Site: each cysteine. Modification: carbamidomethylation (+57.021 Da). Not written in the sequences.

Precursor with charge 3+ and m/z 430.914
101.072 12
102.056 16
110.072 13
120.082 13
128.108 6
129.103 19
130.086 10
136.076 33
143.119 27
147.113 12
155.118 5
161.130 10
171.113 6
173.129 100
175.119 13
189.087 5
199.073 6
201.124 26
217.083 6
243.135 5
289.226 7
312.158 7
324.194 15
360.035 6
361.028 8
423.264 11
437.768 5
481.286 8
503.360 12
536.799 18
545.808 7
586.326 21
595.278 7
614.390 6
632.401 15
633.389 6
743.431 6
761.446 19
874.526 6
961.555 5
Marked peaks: 102.056 Imm-E | 129.103 y1-H2O | 130.086 y1-NH3 | 147.113 y1 | 173.129 a2 | 189.087 int(ES-CO) | 199.073 int(ES-H2O) | 201.124 b2 | 217.083 int(ES) | 243.135 int(LE) | 289.226 y2 | 312.158 b3-H2O | 437.768 y7++ | 481.286 y8++ | 503.360 y4 | 536.799 y9-H2O++ | 545.808 y9++ | 586.326 y10-H2O++ | 614.390 y5-H2O | 632.401 y5 | 743.431 y6-H2O | 761.446 y6 | 874.526 y7 | 961.555 y8
Potential peptides:
1. TVESLEETLK[+14.0157]K - strong
Modified residues: methylation on K10
Elemental formula: C56H99N13O21
Monoisotopic mass: 1289.7078 Da
Share of listed intensity explained: 65%
Backbone bonds with an ion: 8 of 10
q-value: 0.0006
Source protein: Prostaglandin reductase 1 (PTGR1, Q14914)
Position in protein: 195-205
Order taken from the database: T1-V2, T8-L9

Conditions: Species: Homo sapiens. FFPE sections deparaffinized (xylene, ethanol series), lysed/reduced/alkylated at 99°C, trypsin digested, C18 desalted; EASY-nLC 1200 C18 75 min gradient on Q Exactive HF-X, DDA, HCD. Peptides were produced with trypsin as the protease. Spectra were acquired by HCD fragmentation.